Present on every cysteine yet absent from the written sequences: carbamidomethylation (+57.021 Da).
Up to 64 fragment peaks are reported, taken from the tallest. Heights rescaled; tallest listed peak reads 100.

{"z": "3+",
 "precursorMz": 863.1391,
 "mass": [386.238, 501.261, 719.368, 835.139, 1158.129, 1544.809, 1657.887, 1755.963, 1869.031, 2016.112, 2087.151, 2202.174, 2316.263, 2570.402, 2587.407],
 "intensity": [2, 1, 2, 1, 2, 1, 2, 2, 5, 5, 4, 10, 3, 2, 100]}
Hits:
- SGKLDAFLVLEQLRCNGVLEGIR (prob. 90%)
PTMs: only the fixed ones; Chemical formula: C113H191N33O34S; Monoisotopic mass: 2586.3952 Da; Error: +0.1 ppm; Matched intensity: 93%; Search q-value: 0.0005; From protein: Myosin-11 (Myh11, O08638); Protein positions: 687-709
Ions assigned: {"386.24": "b4", "501.26": "b5", "719.37": "b7", "1158.13": "y20++", "1755.96": "y15", "1869.03": "y16", "2016.11": "y17", "2087.15": "y18", "2202.17": "y19", "2587.41": "precursor"}

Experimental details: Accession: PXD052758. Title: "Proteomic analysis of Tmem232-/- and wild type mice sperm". Biological source: Mus musculus. Experimental condition: material: sperm from caudal epididymis; time: 8 weeks old; multiplexed genotypes: Tmem232 knockout and wild type. Digestion enzyme: trypsin. Acquisition instrument: timsTOF Pro. Fragment peaks have been charge-reduced to 1+ wherever their charge could be determined.